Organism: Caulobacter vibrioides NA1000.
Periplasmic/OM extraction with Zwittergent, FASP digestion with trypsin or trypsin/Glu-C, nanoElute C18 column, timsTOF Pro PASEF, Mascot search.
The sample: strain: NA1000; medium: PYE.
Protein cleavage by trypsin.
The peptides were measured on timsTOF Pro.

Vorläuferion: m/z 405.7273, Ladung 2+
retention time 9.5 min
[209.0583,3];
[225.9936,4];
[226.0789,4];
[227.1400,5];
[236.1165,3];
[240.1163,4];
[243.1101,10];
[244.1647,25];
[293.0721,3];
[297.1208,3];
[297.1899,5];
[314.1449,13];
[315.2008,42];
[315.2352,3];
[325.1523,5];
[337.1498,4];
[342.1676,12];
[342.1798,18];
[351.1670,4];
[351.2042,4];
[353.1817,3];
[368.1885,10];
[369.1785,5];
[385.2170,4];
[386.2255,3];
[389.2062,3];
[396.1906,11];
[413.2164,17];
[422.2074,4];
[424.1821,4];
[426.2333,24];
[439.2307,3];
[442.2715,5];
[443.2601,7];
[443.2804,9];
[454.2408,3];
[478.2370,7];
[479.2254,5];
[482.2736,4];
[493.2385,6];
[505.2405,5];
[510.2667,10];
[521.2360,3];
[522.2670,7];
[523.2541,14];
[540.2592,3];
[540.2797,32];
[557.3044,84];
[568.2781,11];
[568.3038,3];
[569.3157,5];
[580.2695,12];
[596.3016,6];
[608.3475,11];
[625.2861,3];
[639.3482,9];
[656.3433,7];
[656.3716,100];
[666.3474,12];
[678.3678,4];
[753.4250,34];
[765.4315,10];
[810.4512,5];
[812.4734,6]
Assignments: 244.1647 is y2 | 315.2008 is y3 | 443.2601 is y4 | 557.3044 is y5 | 656.3716 is y6 | 753.4250 is y7 | 368.1885 is b4 | 227.1400 is y2-NH3 | 297.1899 is y3-H2O | 426.2333 is y4-NH3 | 540.2797 is y5-NH3 | 639.3482 is y6-NH3 | 351.1670 is b4-NH3 | 478.2370 is b5-H2O | 479.2254 is b5-NH3 | 243.1101 is internal NQ | 314.1449 is internal NQA | 413.2164 is internal VNQA | 439.2307 is internal PVNQ | 510.2667 is internal PVNQA
Proposed sequence: GPVNQAPK (confidence 99%)
Modifications: none; Elemental formula: C35H59N11O11; Monoisotopic mass: 809.4396 Da; Mass error: +0.6 ppm; Intensity explained: 63%; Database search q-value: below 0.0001; Precursor neutral mass: 809.440 Da; Stretches of unproven order: P7-K8